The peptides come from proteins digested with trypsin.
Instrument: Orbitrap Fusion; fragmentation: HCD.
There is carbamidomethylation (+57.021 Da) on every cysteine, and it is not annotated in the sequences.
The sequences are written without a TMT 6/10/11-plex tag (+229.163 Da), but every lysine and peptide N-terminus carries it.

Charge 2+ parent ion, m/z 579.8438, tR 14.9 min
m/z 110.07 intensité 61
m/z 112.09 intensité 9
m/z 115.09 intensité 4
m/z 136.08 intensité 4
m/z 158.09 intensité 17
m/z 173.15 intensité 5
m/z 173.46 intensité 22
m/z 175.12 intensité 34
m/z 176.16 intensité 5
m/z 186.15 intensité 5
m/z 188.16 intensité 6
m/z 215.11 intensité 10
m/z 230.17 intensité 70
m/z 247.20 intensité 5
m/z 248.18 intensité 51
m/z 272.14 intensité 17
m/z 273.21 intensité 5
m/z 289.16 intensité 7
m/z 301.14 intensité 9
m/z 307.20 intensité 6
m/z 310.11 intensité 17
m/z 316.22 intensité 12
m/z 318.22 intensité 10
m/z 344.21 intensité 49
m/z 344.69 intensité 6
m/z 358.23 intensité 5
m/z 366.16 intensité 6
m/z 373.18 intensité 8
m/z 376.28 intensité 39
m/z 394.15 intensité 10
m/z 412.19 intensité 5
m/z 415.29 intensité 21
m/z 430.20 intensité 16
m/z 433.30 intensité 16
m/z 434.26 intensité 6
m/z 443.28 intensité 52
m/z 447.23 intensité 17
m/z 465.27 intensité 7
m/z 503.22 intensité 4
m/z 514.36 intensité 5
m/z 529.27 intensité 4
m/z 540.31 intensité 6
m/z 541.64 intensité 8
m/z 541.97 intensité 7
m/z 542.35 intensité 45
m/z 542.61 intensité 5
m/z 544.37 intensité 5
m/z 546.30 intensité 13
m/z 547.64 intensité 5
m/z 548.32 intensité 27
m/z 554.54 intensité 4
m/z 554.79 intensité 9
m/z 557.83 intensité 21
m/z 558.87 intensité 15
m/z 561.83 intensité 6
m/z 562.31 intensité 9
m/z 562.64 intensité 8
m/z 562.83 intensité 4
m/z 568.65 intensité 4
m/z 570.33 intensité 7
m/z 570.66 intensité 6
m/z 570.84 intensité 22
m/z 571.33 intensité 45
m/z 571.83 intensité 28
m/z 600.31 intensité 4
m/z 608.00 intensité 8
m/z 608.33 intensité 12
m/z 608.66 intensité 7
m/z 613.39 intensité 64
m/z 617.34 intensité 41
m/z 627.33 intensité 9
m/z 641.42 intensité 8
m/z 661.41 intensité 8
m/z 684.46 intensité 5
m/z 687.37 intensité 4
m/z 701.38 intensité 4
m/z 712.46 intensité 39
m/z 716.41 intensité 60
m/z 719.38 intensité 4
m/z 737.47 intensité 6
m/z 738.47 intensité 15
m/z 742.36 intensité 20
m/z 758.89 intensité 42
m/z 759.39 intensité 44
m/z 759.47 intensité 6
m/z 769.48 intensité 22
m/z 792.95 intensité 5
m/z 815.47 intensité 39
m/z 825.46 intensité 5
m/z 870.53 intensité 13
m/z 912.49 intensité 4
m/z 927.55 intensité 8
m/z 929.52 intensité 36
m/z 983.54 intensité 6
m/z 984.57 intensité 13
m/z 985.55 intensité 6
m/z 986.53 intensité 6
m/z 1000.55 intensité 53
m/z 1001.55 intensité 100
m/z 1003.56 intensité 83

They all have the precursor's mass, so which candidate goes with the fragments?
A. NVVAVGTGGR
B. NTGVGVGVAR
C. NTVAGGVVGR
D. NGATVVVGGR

Candidate A, NVVAVGTGGR.

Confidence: almost certain, 99%
Assigned peaks: 112.09 (Imm-R-NH3); 158.09 (y1-NH3); 175.12 (y1); 215.11 (y2-NH3); 230.17 (cleaved tag); 272.14 (y3-NH3); 289.16 (y3); 316.22 (a1); 344.21 (b1); 373.18 (y4-NH3); 415.29 (a2); 430.20 (y5-NH3); 443.28 (b2); 447.23 (y5); 514.36 (a3); 529.27 (y6-NH3); 542.35 (b3); 546.30 (y6); 570.84 (parent-H2O^2); 571.33 (parent-NH3^2); 600.31 (y7-NH3); 613.39 (b4); 617.34 (y7); 684.46 (a5); 712.46 (b5); 716.41 (y8); 769.48 (b6); 815.47 (y9); 870.53 (b7); 927.55 (b8); 984.57 (b9)